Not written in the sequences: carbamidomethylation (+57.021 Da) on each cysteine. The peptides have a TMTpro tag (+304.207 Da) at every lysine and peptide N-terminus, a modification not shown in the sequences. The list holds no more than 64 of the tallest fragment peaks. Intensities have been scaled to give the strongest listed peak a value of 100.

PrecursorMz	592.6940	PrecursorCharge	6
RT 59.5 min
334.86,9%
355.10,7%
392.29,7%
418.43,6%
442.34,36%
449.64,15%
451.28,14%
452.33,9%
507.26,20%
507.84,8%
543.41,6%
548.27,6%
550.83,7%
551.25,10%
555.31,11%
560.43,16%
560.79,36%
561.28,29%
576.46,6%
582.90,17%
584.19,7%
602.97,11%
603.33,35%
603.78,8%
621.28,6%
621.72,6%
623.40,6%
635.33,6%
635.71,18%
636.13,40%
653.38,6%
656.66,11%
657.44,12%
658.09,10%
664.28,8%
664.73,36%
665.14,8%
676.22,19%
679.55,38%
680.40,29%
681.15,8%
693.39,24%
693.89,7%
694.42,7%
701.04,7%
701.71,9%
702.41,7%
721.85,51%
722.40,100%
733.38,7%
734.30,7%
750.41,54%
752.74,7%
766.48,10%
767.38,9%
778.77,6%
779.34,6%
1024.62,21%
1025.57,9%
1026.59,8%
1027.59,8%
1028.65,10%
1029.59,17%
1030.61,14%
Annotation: 451.28 = y1; 442.34 = b1; 555.31 = b2; 334.86 = b3++; 392.29 = b4++; 449.64 = b5++; 656.66 = b9++
What it could be:
1. HLLDDNGQDKPVKPPTKK 0.90
Modifications: only the fixed ones
Chemical formula: C129[13C]35H273N31[15N]10O43
Backbone bonds with an ion: 7 of 17
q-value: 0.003
From protein: Calpastatin (CAST, P20810)
Precursor neutral mass: 3550.120 Da
Stretches of unproven order: N6-D9, K10-K17

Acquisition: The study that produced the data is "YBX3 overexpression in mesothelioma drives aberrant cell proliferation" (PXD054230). Source organism: Homo sapiens. The study examines changes in RNA-binding proteins in malignant pleural mesothelioma using orthogonal organic phase separation (OOPS). Interfaces (RNA-bound proteins) and inputs (total proteome) of three patient-derived mesothelioma cell lines and healthy primary control cells grown under standard conditions were TMT-multiplexed and analysed, with each deposited result covering all cell lines. OOPS (AGPC phase partition) interfaces and inputs solubilised in RapiGest, reduced, alkylated, trypsin digested, TMTpro labelled, high-pH reverse-phase fractionated; nano-LC C18 on Orbitrap Eclipse, DDA with TMT MS2/MS3. Experimental condition: material: cultured cells; mixed conditions: mesothelioma patient-derived cell lines 7T, 8T, 13T and healthy primary control cells. Enzymatic digestion was performed using trypsin. Fragmentation by CID. MS2 resolution: low (0.5 m/z tolerance).